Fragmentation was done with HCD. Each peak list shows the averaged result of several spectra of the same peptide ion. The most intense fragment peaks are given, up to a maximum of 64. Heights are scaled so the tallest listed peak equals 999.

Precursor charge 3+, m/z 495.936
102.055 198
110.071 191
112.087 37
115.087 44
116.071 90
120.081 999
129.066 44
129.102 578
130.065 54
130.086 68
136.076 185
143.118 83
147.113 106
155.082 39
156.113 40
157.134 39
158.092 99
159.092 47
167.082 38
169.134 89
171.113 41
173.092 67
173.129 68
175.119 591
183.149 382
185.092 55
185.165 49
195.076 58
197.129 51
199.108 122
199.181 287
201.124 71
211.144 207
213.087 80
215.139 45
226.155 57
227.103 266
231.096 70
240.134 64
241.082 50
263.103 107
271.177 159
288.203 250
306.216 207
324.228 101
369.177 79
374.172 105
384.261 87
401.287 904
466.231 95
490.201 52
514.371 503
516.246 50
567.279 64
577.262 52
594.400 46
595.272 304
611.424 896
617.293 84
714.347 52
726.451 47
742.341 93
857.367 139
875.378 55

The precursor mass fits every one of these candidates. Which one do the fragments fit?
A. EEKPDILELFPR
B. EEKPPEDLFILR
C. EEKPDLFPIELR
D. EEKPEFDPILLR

Option D. Count of matched b and y ions: 1 for A, 3 for B, 2 for C and 8 for D.

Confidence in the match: 99%
Assigned peaks: 102.055 a1, 112.087 imm R-NH3, 120.081 imm F, 158.092 y1-NH3, 175.119 y1, 183.149 internal PI-CO, 185.092 b3-H2O^2, 199.108 internal PE-CO, 211.144 internal PI, 213.087 internal DP, 226.155 internal KP, 227.103 internal PE, 231.096 a2, 241.082 b2-H2O, 263.103 internal FD, 271.177 y2-NH3, 288.203 y2, 306.216 y5^2, 324.228 internal PIL, 369.177 b3-H2O, 374.172 internal PEF, 384.261 y3-NH3, 401.287 y3, 466.231 b4-H2O, 514.371 y4, 594.400 y5-NH3, 595.272 b5-H2O, 611.424 y5, 726.451 y6, 742.341 b6-H2O, 857.367 b7-H2O, 875.378 b7